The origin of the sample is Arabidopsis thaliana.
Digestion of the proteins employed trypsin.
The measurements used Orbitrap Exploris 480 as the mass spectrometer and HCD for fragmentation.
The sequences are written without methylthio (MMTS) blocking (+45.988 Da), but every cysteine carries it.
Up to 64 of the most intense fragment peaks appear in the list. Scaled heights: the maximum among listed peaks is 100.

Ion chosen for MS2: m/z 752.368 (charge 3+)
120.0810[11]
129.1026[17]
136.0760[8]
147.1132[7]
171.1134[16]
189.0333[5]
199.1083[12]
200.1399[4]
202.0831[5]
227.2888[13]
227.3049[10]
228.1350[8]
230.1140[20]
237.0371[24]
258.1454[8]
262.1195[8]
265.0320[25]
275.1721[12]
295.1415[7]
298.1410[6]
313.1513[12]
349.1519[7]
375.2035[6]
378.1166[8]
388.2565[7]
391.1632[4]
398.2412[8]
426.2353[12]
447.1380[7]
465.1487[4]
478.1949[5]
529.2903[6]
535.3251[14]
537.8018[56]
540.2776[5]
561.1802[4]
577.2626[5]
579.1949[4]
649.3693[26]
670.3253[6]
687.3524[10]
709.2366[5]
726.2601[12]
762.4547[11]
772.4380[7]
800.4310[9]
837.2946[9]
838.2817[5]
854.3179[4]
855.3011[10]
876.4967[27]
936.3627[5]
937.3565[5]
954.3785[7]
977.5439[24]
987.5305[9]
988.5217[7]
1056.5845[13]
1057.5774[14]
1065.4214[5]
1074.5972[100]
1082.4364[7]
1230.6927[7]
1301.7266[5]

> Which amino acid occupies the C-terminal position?
Lysine, symbol K.

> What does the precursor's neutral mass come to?
2254.082 Da, the result of (m/z minus 1.00728) times 3.

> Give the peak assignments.
147.1132: y1
275.1721: y2
388.2565: y3
535.3251: y4
649.3693: y5
762.4547: y6
876.4967: y7
977.5439: y8
1074.5972: y9
537.8018: y9^2
1230.6927: y11
1301.7266: y12
265.0320: b2
378.1166: b3
465.1487: b4
579.1949: b5
726.2601: b6
855.3011: b7
954.3785: b8
1082.4364: b10
129.1026: y1-H2O
258.1454: y2-NH3
1056.5845: y9-H2O
1057.5774: y9-NH3
529.2903: y9-NH3^2
987.5305: y18-NH3^2
447.1380: b4-H2O
561.1802: b5-H2O
709.2366: b6-NH3
837.2946: b7-H2O
838.2817: b7-NH3
936.3627: b8-H2O
237.0371: a2
171.1134: int VA
199.1083: int PT
200.1399: int NI-CO
202.0831: int SN
228.1350: int NI
262.1195: int NF
295.1415: int PTN-H2O
313.1513: int PTN
349.1519: int SNF
375.2035: int INF
391.1632: int NFQ(+0.98)
426.2353: int PTNI
478.1949: int SNFQ(+0.98)
540.2776: int PTNIN
687.3524: int PTNINF
120.0810: immonium F

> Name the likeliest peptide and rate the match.
DCLSNFQ(+0.98)VAGVPTNINFLQK, 95%

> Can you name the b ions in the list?
b2, b3, b4, b5, b6, b7, b8 and b10.

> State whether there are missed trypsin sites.
No.